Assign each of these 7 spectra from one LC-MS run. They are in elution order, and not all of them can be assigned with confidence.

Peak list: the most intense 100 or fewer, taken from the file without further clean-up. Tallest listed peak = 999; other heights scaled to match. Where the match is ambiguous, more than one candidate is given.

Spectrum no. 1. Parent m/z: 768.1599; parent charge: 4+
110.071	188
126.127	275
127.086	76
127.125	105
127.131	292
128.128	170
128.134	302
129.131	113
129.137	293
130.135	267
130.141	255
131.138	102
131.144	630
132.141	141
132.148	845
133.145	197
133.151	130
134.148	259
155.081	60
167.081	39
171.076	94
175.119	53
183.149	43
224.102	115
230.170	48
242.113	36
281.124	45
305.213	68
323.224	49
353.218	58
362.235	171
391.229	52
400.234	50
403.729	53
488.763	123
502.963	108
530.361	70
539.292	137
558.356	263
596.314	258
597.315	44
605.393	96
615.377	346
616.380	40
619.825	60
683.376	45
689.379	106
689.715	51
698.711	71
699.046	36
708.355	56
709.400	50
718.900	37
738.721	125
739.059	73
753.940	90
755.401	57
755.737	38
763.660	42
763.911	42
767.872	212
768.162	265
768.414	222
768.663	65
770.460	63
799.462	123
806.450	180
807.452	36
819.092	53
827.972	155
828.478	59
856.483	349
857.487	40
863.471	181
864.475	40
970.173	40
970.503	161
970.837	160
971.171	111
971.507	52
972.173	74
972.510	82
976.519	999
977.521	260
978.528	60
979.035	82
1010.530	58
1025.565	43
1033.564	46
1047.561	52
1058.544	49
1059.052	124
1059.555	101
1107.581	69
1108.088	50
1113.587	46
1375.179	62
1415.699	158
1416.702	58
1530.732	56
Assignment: [+304.2071]-GPVGPSGPPGK[+304.2071]DGTSGHP[+15.9949]GPIGPP[+15.9949]GPR
Reliability: moderate, 65%
Annotated peaks: 110.07 Imm-H, 126.13 tag reporter, 127.09 internal GP-CO, 127.13 tag reporter, 127.13 tag reporter, 128.13 tag reporter, 128.13 tag reporter, 129.13 tag reporter, 129.14 tag reporter, 130.14 tag reporter, 130.14 tag reporter, 131.14 tag reporter, 131.14 tag reporter, 132.14 tag reporter, 132.15 tag reporter, 133.15 tag reporter, 133.15 tag reporter, 134.15 tag reporter, 155.08 internal GP, 171.08 internal P[+15.9949]G, 175.12 y1, 224.10 internal GPS-H2O, 242.11 internal GPS, 305.21 intact tag, 362.24 b1, 403.73 y8++, 488.76 y10++, 530.36 a3, 539.29 y5, 558.36 b3, 596.31 y6, 597.32 y6 isotope, 615.38 b4, 616.38 b4 isotope, 698.71 b17+++, 699.05 b17+++ isotope, 708.36 y15++, 709.40 y7, 738.72 y20+++, 739.06 y20+++ isotope, 755.40 b19+++, 755.74 b19+++ isotope, 763.66 precursor-H2O++++, 763.91 precursor-NH3++++, 768.16 precursor++++, 768.41 precursor++++ isotope, 768.66 precursor++++ 2nd isotope, 770.46 b11++, 799.46 b6, 806.45 y8, 807.45 y8 isotope, 819.09 y23+++, 827.97 b12++, 828.48 b12++ isotope, 856.48 b7, 857.49 b7 isotope, 863.47 y9, 864.48 y9 isotope, 976.52 y10, 977.52 y10 isotope, 978.53 y10 2nd isotope, 979.04 b16++, 1010.53 y18++, 1047.56 b17++, 1059.05 y19++, 1059.56 y19++ isotope, 1107.58 y20++, 1108.09 y20++ isotope, 1113.59 y11, 1415.70 y15, 1416.70 y15 isotope, 1530.73 y16

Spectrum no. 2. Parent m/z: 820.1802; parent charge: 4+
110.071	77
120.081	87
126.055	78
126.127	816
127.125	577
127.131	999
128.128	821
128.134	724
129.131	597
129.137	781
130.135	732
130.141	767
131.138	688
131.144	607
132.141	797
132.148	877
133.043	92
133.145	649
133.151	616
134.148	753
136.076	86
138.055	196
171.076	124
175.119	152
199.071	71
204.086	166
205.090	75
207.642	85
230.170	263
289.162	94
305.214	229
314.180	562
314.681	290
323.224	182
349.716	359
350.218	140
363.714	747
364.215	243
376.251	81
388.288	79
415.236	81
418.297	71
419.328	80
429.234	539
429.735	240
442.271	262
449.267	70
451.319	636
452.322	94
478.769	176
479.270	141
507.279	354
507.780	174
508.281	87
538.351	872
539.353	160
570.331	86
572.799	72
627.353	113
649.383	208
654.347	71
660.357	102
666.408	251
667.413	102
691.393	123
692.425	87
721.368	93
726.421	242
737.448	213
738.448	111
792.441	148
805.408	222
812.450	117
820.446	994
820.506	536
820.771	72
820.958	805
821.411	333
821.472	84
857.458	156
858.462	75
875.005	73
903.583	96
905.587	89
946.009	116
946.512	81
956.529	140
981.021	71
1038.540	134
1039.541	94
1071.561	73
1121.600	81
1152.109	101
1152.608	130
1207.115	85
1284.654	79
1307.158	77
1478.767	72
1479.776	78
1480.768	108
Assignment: unknown

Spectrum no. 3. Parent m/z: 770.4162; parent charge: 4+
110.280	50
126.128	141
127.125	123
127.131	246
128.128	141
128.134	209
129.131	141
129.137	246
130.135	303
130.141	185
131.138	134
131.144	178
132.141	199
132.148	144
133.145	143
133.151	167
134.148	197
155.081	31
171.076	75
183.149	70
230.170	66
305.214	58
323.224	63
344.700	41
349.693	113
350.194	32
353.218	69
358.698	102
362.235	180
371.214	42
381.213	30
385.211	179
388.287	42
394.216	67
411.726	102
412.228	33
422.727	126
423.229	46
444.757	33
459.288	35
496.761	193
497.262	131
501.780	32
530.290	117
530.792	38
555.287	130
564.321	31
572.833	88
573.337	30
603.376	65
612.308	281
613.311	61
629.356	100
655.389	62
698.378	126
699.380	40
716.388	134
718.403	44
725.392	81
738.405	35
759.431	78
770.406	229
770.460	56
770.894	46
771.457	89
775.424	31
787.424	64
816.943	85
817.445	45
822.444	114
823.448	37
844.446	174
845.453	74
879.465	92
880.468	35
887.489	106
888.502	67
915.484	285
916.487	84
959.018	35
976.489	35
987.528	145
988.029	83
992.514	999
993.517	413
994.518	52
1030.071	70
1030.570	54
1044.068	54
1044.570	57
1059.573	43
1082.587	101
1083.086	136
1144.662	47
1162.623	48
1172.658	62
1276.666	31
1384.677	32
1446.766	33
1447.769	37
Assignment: [+304.2071]-GPP[+15.9949]GSAGAP[+15.9949]GK[+304.2071]DGLNGLP[+15.9949]GPIGP[+15.9949]P[+15.9949]GPR
Reliability: moderate, 65%
Lower-ranked matches: [+304.2071]-GPP[+15.9949]GSAGAP[+15.9949]GK[+304.2071]DGLNGLP[+15.9949]GPIGPP[+15.9949]GP[+15.9949]R (very low, 5%)
Annotated peaks (top candidate): 126.13 tag reporter, 127.13 tag reporter, 127.13 tag reporter, 128.13 tag reporter, 128.13 tag reporter, 129.13 tag reporter, 129.14 tag reporter, 130.14 tag reporter, 130.14 tag reporter, 131.14 tag reporter, 131.14 tag reporter, 132.14 tag reporter, 132.15 tag reporter, 133.15 tag reporter, 133.15 tag reporter, 134.15 tag reporter, 155.08 internal GP, 171.08 internal P[+15.9949]G, 305.21 intact tag, 362.24 b1, 381.21 internal LP[+15.9949]GP, 411.73 y8++, 412.23 y8++ isotope, 459.29 b2, 496.76 y10++, 497.26 y10++ isotope, 555.29 y5, 603.38 internal P[+15.9949]GK[+304.2071], 612.31 y6, 613.31 y6 isotope, 629.36 b4, 698.38 b5-H2O, 699.38 b5-H2O isotope, 716.39 b5, 718.40 internal P[+15.9949]GK[+304.2071]D, 725.39 y7, 759.43 b11++, 775.42 internal P[+15.9949]GK[+304.2071]DG, 787.42 b6, 816.94 b12++, 817.45 b12++ isotope, 822.44 y8, 823.45 y8 isotope, 844.45 b7, 845.45 b7 isotope, 879.47 y9, 880.47 y9 isotope, 887.49 a8, 915.48 b8, 916.49 b8 isotope, 959.02 b15++, 987.53 b16++, 988.03 b16++ isotope, 992.51 y10, 993.52 y10 isotope, 994.52 y10 2nd isotope, 1044.07 b17++, 1044.57 b17++ isotope, 1082.59 y19++, 1083.09 y19++ isotope, 1162.62 y12, 1276.67 y13, 1446.77 y15, 1447.77 y15 isotope

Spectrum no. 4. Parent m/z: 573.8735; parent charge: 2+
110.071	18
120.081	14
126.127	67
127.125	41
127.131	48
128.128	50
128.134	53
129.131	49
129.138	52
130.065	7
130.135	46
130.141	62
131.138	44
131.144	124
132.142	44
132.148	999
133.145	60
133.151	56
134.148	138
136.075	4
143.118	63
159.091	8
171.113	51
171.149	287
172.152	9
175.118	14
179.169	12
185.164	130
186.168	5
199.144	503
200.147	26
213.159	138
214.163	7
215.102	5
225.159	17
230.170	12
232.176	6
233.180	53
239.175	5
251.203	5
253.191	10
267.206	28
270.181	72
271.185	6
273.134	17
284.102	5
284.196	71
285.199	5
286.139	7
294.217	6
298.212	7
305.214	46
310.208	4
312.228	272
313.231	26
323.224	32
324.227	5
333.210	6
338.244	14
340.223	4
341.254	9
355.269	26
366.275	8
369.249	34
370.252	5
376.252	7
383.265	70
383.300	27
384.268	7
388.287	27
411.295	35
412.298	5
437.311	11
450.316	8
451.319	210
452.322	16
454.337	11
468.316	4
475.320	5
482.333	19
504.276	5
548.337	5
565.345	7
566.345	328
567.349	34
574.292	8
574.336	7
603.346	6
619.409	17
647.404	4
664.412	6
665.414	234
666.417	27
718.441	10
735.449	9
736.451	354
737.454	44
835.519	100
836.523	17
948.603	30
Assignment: VVLVAVDK[+304.2071]
Reliability: very high, 99%
Annotated peaks: 126.13 tag reporter, 127.13 tag reporter, 127.13 tag reporter, 128.13 tag reporter, 128.13 tag reporter, 129.13 tag reporter, 129.14 tag reporter, 130.14 tag reporter, 130.14 tag reporter, 131.14 tag reporter, 131.14 tag reporter, 132.14 tag reporter, 132.15 tag reporter, 133.15 tag reporter, 133.15 tag reporter, 134.15 tag reporter, 143.12 internal VA-CO, 171.11 internal VA, 171.15 a2, 172.15 a2 isotope, 185.16 internal VL-CO, 186.17 internal VL-CO isotope, 199.14 b2, 200.15 b2 isotope, 213.16 internal VL, 214.16 internal VL isotope, 215.10 internal VD, 270.18 internal VAV, 271.19 internal VAV isotope, 284.20 internal LVA, 285.20 internal LVA isotope, 286.14 internal AVD, 294.22 b3-H2O, 305.21 intact tag, 312.23 b3, 313.23 b3 isotope, 383.27 internal VLVA, 383.30 a4, 384.27 internal VLVA isotope, 411.30 b4, 412.30 b4 isotope, 451.32 y1, 452.32 y1 isotope, 454.34 a5, 482.33 b5, 548.34 y2-H2O, 566.35 y2, 567.35 y2 isotope, 647.40 y3-H2O, 665.41 y3, 666.42 y3 isotope, 718.44 y4-H2O, 736.45 y4, 737.45 y4 isotope, 835.52 y5, 836.52 y5 isotope, 948.60 y6

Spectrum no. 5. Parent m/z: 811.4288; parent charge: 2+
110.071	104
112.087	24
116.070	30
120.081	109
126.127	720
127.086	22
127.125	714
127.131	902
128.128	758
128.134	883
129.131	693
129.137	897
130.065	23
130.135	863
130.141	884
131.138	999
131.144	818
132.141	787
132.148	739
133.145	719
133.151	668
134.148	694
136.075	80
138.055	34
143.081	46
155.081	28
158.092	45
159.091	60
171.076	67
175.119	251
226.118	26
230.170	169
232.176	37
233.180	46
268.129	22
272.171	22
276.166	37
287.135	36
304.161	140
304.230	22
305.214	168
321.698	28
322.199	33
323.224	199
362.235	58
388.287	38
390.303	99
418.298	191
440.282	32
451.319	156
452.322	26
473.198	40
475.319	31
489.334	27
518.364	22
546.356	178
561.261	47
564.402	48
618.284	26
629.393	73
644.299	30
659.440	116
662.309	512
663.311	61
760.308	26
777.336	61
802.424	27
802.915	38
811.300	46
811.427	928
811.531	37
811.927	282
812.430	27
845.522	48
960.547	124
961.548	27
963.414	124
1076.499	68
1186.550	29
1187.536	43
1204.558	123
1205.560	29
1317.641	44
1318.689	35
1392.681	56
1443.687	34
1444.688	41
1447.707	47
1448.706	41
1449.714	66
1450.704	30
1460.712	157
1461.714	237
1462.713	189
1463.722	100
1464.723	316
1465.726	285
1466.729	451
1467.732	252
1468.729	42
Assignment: [+304.2071]-LQIWDTAGQ[+0.9840]ER
Reliability: high, 85%
Annotated peaks: 112.09 Imm-R-NH3, 126.13 tag reporter, 127.13 tag reporter, 127.13 tag reporter, 128.13 tag reporter, 128.13 tag reporter, 129.13 tag reporter, 129.14 tag reporter, 130.14 tag reporter, 130.14 tag reporter, 131.14 tag reporter, 131.14 tag reporter, 132.14 tag reporter, 132.15 tag reporter, 133.15 tag reporter, 133.15 tag reporter, 134.15 tag reporter, 158.09 y1-NH3, 159.09 Imm-W, 175.12 y1, 287.14 y2-NH3, 304.16 y2, 305.21 intact tag, 390.30 a1, 418.30 b1, 473.20 y4-NH3, 518.36 a2, 546.36 b2, 561.26 y5, 644.30 y6-H2O, 659.44 b3, 662.31 y6, 663.31 y6 isotope, 760.31 y7-NH3, 777.34 y7, 802.42 precursor-H2O++, 802.92 precursor-NH3++, 811.43 precursor++, 811.93 precursor++ isotope, 812.43 precursor++ 2nd isotope, 845.52 b4, 960.55 b5, 961.55 b5 isotope, 963.41 y8, 1076.50 y9, 1186.55 y10-H2O, 1187.54 y10-NH3, 1204.56 y10, 1205.56 y10 isotope, 1318.69 b9

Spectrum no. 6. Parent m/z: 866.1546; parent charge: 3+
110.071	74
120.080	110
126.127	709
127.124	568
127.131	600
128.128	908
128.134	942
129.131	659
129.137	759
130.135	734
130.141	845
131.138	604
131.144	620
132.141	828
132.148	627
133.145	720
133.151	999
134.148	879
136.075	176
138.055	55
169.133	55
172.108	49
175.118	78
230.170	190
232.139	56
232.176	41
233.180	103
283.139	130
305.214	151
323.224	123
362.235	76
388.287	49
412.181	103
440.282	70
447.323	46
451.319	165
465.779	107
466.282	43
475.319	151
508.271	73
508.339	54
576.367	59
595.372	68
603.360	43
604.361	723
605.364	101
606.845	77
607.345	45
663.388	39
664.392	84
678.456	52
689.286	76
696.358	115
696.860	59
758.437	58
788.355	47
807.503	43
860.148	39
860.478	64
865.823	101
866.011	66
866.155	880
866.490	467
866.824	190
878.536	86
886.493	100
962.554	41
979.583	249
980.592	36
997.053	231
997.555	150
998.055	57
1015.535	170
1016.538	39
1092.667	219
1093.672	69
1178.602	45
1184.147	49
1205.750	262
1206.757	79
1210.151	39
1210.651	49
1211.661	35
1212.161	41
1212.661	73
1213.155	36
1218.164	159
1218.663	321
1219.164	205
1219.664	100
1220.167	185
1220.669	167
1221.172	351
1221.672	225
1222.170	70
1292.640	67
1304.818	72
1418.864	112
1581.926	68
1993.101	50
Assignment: [+304.2071]-GLEPGQEYNVLLTAE[+14.0157]K[+304.2071]GR
Reliability: moderate, 65%
Lower-ranked matches: [+304.2071]-GLEPGQEYNVLLTAEK[+304.2071]GR[+14.0157] (very low, 10%)
Annotated peaks (top candidate): 126.13 tag reporter, 127.12 tag reporter, 127.13 tag reporter, 128.13 tag reporter, 128.13 tag reporter, 129.13 tag reporter, 129.14 tag reporter, 130.14 tag reporter, 130.14 tag reporter, 131.14 tag reporter, 131.14 tag reporter, 132.14 tag reporter, 132.15 tag reporter, 133.15 tag reporter, 133.15 tag reporter, 134.15 tag reporter, 136.08 Imm-Y, 175.12 y1, 232.14 y2, 283.14 internal PGQ, 305.21 intact tag, 362.24 b1, 412.18 internal EPGQ, 447.32 a2, 475.32 b2, 576.37 a3, 604.36 b3, 605.36 b3 isotope, 689.29 internal PGQEYN, 758.44 b5, 807.50 y4, 860.15 precursor-H2O+++, 860.48 precursor-H2O+++ isotope, 866.16 precursor+++, 866.49 precursor+++ isotope, 866.82 precursor+++ 2nd isotope, 878.54 y5, 886.49 b6, 962.55 y6-NH3, 979.58 y6, 980.59 y6 isotope, 997.05 y15++, 997.56 y15++ isotope, 998.06 y15++ 2nd isotope, 1015.54 b7, 1016.54 b7 isotope, 1092.67 y7, 1093.67 y7 isotope, 1178.60 b8, 1205.75 y8, 1206.76 y8 isotope, 1292.64 b9, 1304.82 y9, 1418.86 y10, 1581.93 y11, 1993.10 y15

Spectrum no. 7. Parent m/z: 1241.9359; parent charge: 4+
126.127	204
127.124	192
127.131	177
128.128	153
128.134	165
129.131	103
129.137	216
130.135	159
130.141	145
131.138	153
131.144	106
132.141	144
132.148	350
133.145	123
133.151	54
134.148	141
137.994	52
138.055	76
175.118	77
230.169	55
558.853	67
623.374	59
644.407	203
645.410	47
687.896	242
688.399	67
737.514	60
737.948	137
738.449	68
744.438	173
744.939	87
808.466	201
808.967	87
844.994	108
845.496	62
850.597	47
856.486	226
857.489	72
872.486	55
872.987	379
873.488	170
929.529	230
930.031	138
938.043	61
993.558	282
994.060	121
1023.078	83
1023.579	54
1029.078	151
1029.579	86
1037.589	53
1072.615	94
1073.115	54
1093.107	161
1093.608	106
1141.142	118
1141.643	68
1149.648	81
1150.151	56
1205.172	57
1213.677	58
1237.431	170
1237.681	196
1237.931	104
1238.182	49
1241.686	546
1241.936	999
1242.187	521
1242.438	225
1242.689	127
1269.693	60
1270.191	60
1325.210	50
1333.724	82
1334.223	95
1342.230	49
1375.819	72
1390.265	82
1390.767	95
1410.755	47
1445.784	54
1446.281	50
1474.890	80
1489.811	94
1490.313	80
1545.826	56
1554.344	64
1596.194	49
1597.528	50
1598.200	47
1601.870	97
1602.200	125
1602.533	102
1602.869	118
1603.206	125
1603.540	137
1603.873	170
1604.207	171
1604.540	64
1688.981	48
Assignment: [+304.2071]-K[+304.2071]LHEEEIQELQAQIQEQHVQIDVDVSK[+304.2071]PDLTAALR picked at isotope +1
Reliability: very high, 99%
Annotated peaks: 126.13 tag reporter, 127.12 tag reporter, 127.13 tag reporter, 128.13 tag reporter, 128.13 tag reporter, 129.13 tag reporter, 129.14 tag reporter, 130.14 tag reporter, 130.14 tag reporter, 131.14 tag reporter, 131.14 tag reporter, 132.14 tag reporter, 132.15 tag reporter, 133.15 tag reporter, 133.15 tag reporter, 134.15 tag reporter, 175.12 y1, 558.85 b4++, 623.37 b5++, 644.41 y6, 645.41 y6 isotope, 687.90 b6++, 688.40 b6++ isotope, 737.51 b1, 737.95 y11++, 738.45 y11++ isotope, 744.44 b7++, 744.94 b7++ isotope, 808.47 b8++, 808.97 b8++ isotope, 844.99 y13++, 845.50 y13++ isotope, 850.60 b2, 856.49 y8, 857.49 y8 isotope, 872.99 b9++, 873.49 b9++ isotope, 929.53 b10++, 930.03 b10++ isotope, 993.56 b11++, 994.06 b11++ isotope, 1023.08 y16++, 1023.58 y16++ isotope, 1029.08 b12++, 1029.58 b12++ isotope, 1072.62 y17++, 1073.12 y17++ isotope, 1093.11 b13++, 1093.61 b13++ isotope, 1141.14 y18++, 1141.64 y18++ isotope, 1149.65 b14++, 1150.15 b14++ isotope, 1205.17 y19++, 1213.68 b15++, 1237.43 precursor-NH3++++, 1237.68 precursor-NH3++++ isotope, 1237.93 precursor-NH3++++ 2nd isotope, 1238.18 precursor-NH3++++ 3rd isotope, 1241.69 precursor++++, 1241.94 precursor++++ isotope, 1242.19 precursor++++ 2nd isotope, 1242.44 precursor++++ 3rd isotope, 1269.69 y20++, 1270.19 y20++ isotope, 1325.21 y21-NH3++, 1333.72 y21++, 1334.22 y21++ isotope, 1342.23 b17++, 1375.82 y10, 1390.27 y22++, 1390.77 y22++ isotope, 1410.76 b18++, 1445.78 y23-NH3++, 1446.28 y23-NH3++ isotope, 1474.89 y11, 1489.81 y24++, 1490.31 y24++ isotope, 1601.87 y26-NH3++, 1688.98 y13

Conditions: The sample under study is from Homo sapiens. enzyme=trypsin. Data were collected with HCD fragmentation on Orbitrap Exploris 480.